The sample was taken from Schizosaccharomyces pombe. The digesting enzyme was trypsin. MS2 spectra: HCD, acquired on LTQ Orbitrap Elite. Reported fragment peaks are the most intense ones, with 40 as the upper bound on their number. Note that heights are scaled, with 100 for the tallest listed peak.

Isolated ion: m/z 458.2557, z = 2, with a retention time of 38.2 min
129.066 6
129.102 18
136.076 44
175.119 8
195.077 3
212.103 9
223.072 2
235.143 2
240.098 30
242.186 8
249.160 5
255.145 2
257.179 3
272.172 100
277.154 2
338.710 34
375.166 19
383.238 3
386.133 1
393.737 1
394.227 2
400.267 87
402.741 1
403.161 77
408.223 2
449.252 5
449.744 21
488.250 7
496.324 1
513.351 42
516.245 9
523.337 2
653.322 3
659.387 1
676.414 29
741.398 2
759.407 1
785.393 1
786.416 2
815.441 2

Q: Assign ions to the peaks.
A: 272.172: y2, 400.267: y3, 403.161: b3, 136.076: imm Y, 513.351: y4, 338.710: y5(2+), 240.098: b2, 676.414: y5, 449.744: parent-17(2+), 375.166: a3, 212.103: a2, 516.245: b4, 175.119: y1, 242.186: internal LK, 488.250: a4, 449.252: parent-18(2+), 249.160: internal YL-28, 257.179: y4(2+), 383.238: y3-17, 255.145: y2-17, 741.398: b6, 394.227: y6-17(2+), 223.072: b2-17, 277.154: internal YL, 386.133: b3-17, 402.741: y6(2+), 659.387: y5-17, 496.324: y4-17

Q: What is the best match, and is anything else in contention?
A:
1) [Gln->pyro-Glu]-QQYLKPR - 99%

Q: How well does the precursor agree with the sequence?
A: The computed m/z is 458.2560; the error is therefore -0.6 ppm.

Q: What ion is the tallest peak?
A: Assignment for m/z 272.172: y2, i.e. the last 2 residues (PR), charge 1+.